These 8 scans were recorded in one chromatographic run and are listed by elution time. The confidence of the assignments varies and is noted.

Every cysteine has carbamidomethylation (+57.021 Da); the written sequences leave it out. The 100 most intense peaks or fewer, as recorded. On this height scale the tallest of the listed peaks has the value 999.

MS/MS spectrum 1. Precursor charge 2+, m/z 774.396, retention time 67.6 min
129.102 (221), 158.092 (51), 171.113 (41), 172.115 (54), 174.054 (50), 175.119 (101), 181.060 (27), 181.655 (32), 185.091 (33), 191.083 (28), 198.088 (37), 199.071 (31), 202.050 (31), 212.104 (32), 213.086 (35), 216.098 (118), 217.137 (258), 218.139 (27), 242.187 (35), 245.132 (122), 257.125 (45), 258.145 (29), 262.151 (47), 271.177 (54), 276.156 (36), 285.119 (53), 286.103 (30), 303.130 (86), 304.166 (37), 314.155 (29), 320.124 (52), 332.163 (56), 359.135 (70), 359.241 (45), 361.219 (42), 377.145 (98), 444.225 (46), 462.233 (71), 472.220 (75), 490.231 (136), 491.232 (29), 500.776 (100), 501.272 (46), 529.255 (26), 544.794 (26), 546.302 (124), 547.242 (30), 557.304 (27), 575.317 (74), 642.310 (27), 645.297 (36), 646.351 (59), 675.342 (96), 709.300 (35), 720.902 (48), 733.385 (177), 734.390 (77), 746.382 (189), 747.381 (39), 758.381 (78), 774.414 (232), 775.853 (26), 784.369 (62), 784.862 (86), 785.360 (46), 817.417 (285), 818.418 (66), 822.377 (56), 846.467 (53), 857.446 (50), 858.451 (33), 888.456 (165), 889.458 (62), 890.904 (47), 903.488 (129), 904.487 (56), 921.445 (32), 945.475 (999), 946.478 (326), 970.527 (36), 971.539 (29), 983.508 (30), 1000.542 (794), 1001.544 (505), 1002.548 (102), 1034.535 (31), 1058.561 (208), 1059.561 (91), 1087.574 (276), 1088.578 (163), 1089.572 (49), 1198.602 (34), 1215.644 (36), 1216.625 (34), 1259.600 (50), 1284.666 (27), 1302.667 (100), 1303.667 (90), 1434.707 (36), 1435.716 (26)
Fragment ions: y1 175.12, y2 262.15, y3 361.22, y5 546.30, y6 675.34, y7 746.38, y8 817.42, y9 888.46, y10 945.48, y11 1058.56, y14 1434.71, b2 171.11, b4 490.23, y1-NH3 158.09, y12-NH3 1259.60, b4-H2O 472.22, a4 462.23, GTW[+31.9898]-H2O internal 359.14, GTW[+31.9898] internal 377.15, b4 M+1 491.23, y7 M+1 747.38, y8 M+1 818.42, y9 M+1 889.46, y10 M+1 946.48, y11 M+1 1059.56, y14 M+1 1435.72
Best candidate: IGTW[+31.9898]IGAAAEGQVSR
Confidence in the match: probable
Taxon: Mycobacterium tuberculosis | Precursor neutral mass: 1546.777 Da | Order taken from the database: T3-W4, G11-Q12

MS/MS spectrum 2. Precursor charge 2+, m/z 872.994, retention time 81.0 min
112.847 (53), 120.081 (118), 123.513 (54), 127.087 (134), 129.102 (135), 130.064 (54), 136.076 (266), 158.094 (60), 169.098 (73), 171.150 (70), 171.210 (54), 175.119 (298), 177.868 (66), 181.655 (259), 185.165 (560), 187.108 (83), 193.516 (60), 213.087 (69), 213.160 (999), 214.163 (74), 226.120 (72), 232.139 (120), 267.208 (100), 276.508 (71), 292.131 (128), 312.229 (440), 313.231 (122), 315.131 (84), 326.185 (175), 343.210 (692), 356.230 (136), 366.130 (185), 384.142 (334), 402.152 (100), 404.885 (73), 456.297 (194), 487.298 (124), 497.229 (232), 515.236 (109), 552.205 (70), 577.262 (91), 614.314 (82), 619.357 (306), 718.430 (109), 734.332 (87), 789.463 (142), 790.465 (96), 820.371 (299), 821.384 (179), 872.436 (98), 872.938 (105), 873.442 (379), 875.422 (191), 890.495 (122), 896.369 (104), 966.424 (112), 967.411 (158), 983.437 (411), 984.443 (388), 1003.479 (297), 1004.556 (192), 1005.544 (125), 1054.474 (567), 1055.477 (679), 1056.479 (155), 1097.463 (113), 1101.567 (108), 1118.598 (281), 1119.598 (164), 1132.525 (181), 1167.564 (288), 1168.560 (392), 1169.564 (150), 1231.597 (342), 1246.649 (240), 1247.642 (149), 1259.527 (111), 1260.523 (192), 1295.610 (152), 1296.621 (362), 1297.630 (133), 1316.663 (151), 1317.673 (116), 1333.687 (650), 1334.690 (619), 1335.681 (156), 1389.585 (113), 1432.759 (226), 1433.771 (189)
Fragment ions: y1 175.12, y3 343.21, y4 456.30, y5 619.36, y6 718.43, y7 789.46, y9 1004.56, y10 1118.60, y11 1246.65, y12 1333.69, y13 1432.76, b2 213.16, b3 312.23, y1-NH3 158.09, y3-NH3 326.19, y10-NH3 1101.57, y12-NH3 1316.66, a2 185.17, PA internal 169.10, VS internal 187.11, immonium Y 136.08, b2 M+1 214.16, b3 M+1 313.23, y7 M+1 790.47, y10 M+1 1119.60, y11 M+1 1247.64, y12-NH3 M+1 1317.67, y12 M+1 1334.69, y13 M+1 1433.77
Best candidate: VLVVSQNNTAVYLPAR with an M+1 precursor
Confidence in the match: confident
Taxon: Mycobacterium tuberculosis | Precursor neutral mass: 1743.973 Da (M+1 peak) | Order taken from the database: V1-L2, N8-T9, P14-A15

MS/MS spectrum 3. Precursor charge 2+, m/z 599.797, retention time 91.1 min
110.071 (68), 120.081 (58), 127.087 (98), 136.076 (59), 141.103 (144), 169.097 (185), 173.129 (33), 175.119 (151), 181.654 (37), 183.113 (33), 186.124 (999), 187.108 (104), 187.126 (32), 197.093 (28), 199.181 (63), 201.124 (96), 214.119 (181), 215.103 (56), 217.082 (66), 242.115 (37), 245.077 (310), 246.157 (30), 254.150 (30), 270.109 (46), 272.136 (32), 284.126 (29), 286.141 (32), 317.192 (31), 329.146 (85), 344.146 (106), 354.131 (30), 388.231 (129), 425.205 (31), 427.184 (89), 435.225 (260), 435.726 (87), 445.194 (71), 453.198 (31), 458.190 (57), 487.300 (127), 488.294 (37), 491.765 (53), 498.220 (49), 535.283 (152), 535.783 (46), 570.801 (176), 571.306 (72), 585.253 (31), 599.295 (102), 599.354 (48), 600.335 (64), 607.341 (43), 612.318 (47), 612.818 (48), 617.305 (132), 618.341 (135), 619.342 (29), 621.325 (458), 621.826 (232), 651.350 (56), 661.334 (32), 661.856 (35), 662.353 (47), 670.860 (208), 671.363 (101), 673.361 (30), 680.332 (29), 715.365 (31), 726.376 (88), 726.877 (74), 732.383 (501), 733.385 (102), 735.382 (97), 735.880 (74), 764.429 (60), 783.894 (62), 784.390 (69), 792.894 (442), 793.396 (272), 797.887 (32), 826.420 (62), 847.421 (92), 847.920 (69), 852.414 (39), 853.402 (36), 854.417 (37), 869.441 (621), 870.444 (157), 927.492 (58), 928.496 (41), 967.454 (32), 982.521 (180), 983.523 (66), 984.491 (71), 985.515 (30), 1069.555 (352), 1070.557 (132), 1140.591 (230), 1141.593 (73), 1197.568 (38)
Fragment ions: y1 175.12, y6 826.42, y8 984.49, b2 215.10, y8-NH3 967.45, b2-H2O 197.09, b3-H2O 284.13, a2 187.11, immonium F 120.08
Best candidate: DVSAFW[+3.9949]SNLR
Confidence in the match: unlikely
Precursor neutral mass: 1197.579 Da

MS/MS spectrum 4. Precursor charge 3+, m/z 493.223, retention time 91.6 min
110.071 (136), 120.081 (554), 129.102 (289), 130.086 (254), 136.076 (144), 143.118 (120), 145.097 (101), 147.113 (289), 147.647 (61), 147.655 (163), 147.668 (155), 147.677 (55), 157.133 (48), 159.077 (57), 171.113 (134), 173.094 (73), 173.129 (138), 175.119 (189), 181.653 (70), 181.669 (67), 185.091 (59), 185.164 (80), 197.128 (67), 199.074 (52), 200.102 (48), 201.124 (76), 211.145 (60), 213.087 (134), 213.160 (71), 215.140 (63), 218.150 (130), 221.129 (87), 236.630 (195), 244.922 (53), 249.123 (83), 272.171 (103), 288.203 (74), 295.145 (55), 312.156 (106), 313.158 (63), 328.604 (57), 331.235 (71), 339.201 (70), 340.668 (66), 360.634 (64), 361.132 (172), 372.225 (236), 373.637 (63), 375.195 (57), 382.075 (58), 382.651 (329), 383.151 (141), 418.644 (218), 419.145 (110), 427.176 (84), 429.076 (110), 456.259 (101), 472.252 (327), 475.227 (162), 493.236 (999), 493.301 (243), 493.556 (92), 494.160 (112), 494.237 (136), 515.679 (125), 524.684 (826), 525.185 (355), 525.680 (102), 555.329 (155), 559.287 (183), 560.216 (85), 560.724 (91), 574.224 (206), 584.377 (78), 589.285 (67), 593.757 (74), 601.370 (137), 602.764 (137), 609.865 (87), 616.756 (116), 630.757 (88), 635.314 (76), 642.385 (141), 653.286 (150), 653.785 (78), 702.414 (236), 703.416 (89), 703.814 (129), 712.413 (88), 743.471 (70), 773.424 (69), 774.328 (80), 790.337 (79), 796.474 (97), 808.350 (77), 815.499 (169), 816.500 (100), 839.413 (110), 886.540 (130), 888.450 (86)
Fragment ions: y1 147.11, y2 218.15, y3 331.24, y6 642.39, y10++ 602.76, y11++ 653.29, y12++ 703.81, b2 173.09, y1-H2O 129.10, y1-NH3 130.09, y2-NH3 201.12, y10-H2O++ 593.76, a2 145.10, immonium F 120.08, y11++ M+1 653.79
Best candidate: ATTFFDDPDVLAK with a calcium ion in place of two protons (+37.947 Da); the site is not settled
Confidence in the match: probable
Taxon: Mycobacterium tuberculosis | Precursor neutral mass: 1476.647 Da

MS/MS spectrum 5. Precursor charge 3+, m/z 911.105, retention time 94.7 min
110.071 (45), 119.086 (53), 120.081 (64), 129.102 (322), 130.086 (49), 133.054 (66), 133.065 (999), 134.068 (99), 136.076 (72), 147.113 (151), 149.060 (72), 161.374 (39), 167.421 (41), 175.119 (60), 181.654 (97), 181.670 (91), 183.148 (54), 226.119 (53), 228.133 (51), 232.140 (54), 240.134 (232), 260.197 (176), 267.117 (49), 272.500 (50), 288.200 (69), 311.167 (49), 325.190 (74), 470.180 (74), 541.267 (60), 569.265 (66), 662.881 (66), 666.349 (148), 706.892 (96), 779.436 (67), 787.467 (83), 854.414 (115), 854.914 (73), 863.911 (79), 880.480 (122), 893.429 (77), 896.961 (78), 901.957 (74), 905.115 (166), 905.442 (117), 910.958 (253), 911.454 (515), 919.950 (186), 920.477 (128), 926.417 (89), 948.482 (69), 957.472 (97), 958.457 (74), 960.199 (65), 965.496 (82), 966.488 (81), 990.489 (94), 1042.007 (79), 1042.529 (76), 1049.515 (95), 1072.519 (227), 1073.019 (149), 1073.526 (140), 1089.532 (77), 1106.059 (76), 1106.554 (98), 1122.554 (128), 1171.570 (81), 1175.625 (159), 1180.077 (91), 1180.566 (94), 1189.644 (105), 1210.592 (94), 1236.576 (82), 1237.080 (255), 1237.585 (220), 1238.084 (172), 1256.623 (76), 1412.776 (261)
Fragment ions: y1 147.11, y2 260.20, y6 666.35, y7 779.44, y8 880.48, y11 1210.59, y17++ 957.47, y22++ 1237.08, b9 1072.52, y1-H2O 129.10, y1-NH3 130.09, y17-H2O++ 948.48, b2-H2O 240.13, b4-H2O 470.18, b5-H2O 569.27, immonium F 120.08, immonium Y 136.08, b9 M+1 1073.53, y22++ M+1 1237.59, y22++ M+2 1238.08
Best candidate: EKDDVTEVRDGFECGLTLGYADIK with an M+1 precursor
Confidence in the match: probable
Taxon: Mycobacterium tuberculosis | Precursor neutral mass: 2730.293 Da (M+1 peak) | Order taken from the database: E1-K2, D3-E7, V8-R9, D10-E13, C14-L16, G19-D22

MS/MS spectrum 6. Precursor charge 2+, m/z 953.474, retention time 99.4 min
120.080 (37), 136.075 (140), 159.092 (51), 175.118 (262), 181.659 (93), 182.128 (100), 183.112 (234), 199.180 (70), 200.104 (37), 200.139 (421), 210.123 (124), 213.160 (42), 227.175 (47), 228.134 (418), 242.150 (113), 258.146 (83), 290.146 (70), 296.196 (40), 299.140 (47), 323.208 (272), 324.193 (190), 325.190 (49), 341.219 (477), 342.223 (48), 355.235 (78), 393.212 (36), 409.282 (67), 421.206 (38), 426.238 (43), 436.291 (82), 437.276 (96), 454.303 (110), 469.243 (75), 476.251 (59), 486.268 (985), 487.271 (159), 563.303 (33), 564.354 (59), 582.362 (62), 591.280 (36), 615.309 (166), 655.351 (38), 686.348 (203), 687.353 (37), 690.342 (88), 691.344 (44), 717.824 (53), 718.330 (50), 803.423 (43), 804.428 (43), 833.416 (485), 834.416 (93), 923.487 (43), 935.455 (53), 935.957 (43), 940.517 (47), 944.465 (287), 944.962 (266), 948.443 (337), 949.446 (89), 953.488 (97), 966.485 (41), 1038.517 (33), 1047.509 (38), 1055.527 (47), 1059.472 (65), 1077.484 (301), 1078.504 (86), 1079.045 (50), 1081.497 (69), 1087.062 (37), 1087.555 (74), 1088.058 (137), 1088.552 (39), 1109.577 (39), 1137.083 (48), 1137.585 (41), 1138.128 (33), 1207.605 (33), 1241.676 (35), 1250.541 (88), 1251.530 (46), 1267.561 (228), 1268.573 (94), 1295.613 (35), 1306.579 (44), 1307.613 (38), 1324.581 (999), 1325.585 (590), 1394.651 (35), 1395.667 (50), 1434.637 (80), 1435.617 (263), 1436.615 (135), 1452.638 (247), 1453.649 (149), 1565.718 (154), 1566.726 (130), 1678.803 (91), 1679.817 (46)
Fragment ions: y1 175.12, y2 290.15, y4 486.27, y5 615.31, y6 686.35, y7 833.42, y8 948.44, y9 1077.48, y10 1267.56, y11 1324.58, y12 1452.64, y13 1565.72, y14 1678.80, b2 228.13, b3 341.22, b4 454.30, b5 582.36, y4-NH3 469.24, y9-H2O 1059.47, y10-NH3 1250.54, y11-H2O 1306.58, y12-H2O 1434.64, y12-NH3 1435.62, y12-H2O++ 717.82, b2-H2O 210.12, b3-H2O 323.21, b3-NH3 324.19, b4-H2O 436.29, b4-NH3 437.28, b5-H2O 564.35, a2 200.14, parent-H2O++ 944.47, LL-CO internal 199.18, VL internal 213.16, LL internal 227.18, LQ internal 242.15, LLQ internal 355.24, immonium F 120.08, immonium W 159.09, b3 M+1 342.22, y4 M+1 487.27, y6 M+1 687.35, y12-H2O++ M+1 718.33, y7 M+1 834.42, parent-H2O++ M+1 944.96, y8 M+1 949.45, y10 M+1 1268.57, y11 M+1 1325.59, y12-NH3 M+1 1436.62, y12 M+1 1453.65, y13 M+1 1566.73, y14 M+1 1679.82
Best candidate: QVLLQGW[+3.9949]EDFAEPVDR
Confidence in the match: probable
Taxon: Mycobacterium tuberculosis | Precursor neutral mass: 1904.933 Da | Order taken from the database: Q1-V2, P13-V14

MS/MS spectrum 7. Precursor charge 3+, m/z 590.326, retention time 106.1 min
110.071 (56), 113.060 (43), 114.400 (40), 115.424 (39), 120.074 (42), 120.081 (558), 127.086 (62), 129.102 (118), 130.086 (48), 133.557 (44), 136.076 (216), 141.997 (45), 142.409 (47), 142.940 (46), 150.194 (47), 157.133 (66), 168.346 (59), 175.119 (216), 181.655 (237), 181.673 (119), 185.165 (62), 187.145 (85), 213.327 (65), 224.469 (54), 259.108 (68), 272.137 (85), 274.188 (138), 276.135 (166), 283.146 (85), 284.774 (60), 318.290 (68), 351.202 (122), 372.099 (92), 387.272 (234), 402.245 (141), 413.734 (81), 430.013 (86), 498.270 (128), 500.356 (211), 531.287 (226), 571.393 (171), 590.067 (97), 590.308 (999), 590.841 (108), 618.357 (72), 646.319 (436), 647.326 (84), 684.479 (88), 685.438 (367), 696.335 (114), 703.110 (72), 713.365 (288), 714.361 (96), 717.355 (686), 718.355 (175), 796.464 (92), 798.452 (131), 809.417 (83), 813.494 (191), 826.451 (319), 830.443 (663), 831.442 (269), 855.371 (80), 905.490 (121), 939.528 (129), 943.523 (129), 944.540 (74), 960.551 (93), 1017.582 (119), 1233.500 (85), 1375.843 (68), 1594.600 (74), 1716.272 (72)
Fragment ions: y1 175.12, y3 402.25, y4 531.29, y5 646.32, y6 717.36, y7 830.44, y8 943.52, b4 351.20, b5 498.27, b7 713.37, b8 826.45, b9 939.53, y2-NH3 272.14, b7-NH3 696.34, b8-NH3 809.42, a2 127.09, a8 798.45, immonium F 120.08, y5 M+1 647.33, y6 M+1 718.36, y7 M+1 831.44
Best candidate: PGPVFTNLLLADEINR
Confidence in the match: confident
Taxon: Mycobacterium tuberculosis | Precursor neutral mass: 1767.956 Da | Order taken from the database: P1-V4, T6-N7, I14-N15

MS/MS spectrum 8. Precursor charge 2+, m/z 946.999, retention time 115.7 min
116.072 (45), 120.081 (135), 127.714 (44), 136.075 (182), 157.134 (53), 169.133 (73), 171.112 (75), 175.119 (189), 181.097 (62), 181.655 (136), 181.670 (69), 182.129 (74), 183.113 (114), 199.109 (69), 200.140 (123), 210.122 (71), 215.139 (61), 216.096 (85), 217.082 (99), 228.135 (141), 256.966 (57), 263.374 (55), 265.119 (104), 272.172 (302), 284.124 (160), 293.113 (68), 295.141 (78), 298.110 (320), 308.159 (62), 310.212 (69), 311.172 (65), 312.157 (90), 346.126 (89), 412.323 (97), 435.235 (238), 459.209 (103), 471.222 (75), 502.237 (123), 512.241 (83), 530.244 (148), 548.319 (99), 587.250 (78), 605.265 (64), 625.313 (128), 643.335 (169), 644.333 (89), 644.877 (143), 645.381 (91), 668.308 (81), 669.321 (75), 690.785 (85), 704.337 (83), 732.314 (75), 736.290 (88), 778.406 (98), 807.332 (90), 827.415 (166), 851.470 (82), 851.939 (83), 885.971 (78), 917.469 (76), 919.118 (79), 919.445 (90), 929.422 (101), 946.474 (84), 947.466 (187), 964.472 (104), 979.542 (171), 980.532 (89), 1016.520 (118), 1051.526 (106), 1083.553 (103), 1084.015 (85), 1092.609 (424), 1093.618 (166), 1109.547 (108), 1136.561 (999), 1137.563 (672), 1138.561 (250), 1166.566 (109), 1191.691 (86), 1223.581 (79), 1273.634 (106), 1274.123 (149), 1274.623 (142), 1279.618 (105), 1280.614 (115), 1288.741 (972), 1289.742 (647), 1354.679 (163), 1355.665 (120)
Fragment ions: y1 175.12, y2 272.17, y3 435.24, y4 548.32, y6 851.47, y7 979.54, y8 1092.61, y9 1191.69, y10 1288.74, y10++ 644.88, b2 293.11, b6 605.27, b6-H2O 587.25, a2 265.12, PVL internal 310.21, immonium Y 136.08, y10++ M+1 645.38, y8 M+1 1093.62, y10 M+1 1289.74
Best candidate: YEGGPTPVLQW[+3.9949]LLYPR
Confidence in the match: probable
Taxon: Mycobacterium tuberculosis | Precursor neutral mass: 1891.983 Da | Order taken from the database: Y1-E2, G3-T6, W11-L12

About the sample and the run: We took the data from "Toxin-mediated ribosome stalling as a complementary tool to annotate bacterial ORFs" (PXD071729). The sample derives from Mycobacterium tuberculosis H37Rv. The proteins underwent trypsin digestion. Analysis was carried out on Orbitrap Eclipse.